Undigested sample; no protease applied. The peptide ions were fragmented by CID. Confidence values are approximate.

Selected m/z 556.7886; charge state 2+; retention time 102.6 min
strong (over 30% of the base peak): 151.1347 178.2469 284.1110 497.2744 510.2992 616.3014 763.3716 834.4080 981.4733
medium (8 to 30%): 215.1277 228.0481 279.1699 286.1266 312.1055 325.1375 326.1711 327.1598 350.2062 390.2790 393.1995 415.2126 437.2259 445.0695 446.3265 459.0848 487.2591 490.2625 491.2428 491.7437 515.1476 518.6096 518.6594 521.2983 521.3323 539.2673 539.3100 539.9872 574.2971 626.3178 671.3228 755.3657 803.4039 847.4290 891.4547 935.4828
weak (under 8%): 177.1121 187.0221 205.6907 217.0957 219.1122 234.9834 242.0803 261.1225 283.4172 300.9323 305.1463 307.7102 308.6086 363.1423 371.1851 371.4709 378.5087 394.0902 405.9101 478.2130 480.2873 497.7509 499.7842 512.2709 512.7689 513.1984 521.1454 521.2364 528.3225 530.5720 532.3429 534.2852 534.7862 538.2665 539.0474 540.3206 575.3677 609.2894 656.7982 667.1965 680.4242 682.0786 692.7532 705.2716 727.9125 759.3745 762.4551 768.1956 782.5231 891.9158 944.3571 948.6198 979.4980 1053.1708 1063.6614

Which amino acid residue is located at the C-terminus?
Leucine or isoleucine (L/I)

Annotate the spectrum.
{"y2 +FL": 279.1699, "y3 +A": 350.2062, "y4 +F": 497.2744, "y5 +E": 626.3178, "y6 +E": 755.3657, "b4": 487.2591, "b5 +E": 616.3014, "b6 +F": 763.3716, "b7 +A": 834.4080, "b8 +F": 981.4733}

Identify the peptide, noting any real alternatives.
LLMEEFAFL
Probability correct: 0.99

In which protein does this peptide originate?
Biliverdin reductase A (BLVRA, P53004), residues 128 to 136.